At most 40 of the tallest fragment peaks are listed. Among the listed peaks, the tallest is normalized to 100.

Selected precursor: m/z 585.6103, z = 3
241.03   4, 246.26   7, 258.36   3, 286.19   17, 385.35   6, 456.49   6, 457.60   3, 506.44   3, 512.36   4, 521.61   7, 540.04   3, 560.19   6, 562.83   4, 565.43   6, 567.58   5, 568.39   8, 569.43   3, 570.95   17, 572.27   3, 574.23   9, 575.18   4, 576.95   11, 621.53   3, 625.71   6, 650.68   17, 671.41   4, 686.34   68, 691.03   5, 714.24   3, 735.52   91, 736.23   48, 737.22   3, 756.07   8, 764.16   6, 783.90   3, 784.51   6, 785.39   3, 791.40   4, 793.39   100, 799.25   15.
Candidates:
* (cam)-IDVAEEEKYDMEVK (confidence 50%)
* ID(cam)VAEEEKYDMEVK (confidence 20%)
Too few site-determining ions to place the modification firmly.
Neutral mass: 1753.809 Da
Peak assignments for the leading candidate:
241.03   4 "none", 246.26   7 "y2", 258.36   3 "none", 286.19   17 "b2", 385.35   6 "b3", 456.49   6 "b4", 457.60   3 "none", 506.44   3 "y4", 512.36   4 "none", 521.61   7 "y8 2+", 540.04   3 "none", 560.19   6 "none", 562.83   4 "none", 565.43   6 "none", 567.58   5 "none", 568.39   8 "none", 569.43   3 "none", 570.95   17 "none", 572.27   3 "none", 574.23   9 "none", 575.18   4 "none", 576.95   11 "y9-H2O 2+", 621.53   3 "y5", 625.71   6 "none", 650.68   17 "y10 2+", 671.41   4 "none", 686.34   68 "none", 691.03   5 "b11 2+", 714.24   3 "none", 735.52   91 "y12 2+", 736.23   48 "none", 737.22   3 "none", 756.07   8 "none", 764.16   6 "none", 783.90   3 "none", 784.51   6 "y6", 785.39   3 "y6 13C", 791.40   4 "none", 793.39   100 "none", 799.25   15 "none".

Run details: This sample is of Mus musculus origin. Recorded for this sample: strain: C57BL/6J; material: soleus muscle; treatment: hypergravity. The proteins were cleaved with trypsin. The measurements were made on LTQ Orbitrap Elite. Low-resolution MS/MS; allow 0.5 m/z on fragment masses.